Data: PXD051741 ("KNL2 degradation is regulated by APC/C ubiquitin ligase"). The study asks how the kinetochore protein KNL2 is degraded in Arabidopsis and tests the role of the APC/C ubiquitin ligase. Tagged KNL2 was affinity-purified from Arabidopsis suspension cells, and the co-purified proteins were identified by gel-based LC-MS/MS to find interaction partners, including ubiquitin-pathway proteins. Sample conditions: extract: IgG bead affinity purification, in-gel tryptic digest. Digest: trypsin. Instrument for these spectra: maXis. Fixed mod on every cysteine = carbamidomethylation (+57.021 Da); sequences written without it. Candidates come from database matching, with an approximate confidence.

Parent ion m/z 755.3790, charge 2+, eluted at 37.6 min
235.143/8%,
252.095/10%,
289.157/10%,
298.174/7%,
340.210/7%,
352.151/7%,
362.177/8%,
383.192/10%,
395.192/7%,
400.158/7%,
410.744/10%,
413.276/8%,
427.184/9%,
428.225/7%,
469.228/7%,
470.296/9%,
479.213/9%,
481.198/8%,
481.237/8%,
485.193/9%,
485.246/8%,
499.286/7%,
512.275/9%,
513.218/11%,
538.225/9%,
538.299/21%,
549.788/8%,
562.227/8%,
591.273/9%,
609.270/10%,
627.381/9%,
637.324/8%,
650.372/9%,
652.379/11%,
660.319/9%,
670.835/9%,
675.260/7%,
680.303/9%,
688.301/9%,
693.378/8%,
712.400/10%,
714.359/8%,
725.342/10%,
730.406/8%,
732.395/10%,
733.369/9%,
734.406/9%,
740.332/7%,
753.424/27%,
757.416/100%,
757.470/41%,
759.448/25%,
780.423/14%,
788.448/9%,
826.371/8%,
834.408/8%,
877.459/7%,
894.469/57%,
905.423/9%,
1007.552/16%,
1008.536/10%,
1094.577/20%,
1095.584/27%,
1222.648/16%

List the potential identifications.
ESAQSLNELTYVR (0.99)

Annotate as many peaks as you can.
538.30 y4, 780.42 y6, 894.47 y7, 1007.55 y8, 1094.58 y9, 1222.65 y10, 485.19 b5-H2O

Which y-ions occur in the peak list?
y4, y6, y7, y8, y9 and y10.

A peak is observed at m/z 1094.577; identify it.
The ion y9 accounts for m/z 1094.577: the last 9 residues (SLNELTYVR), charge 1+.

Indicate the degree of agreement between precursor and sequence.
The theoretical m/z is 755.3808, which gives an error of -2.4 ppm.

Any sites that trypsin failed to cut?
Missed cleavages: none.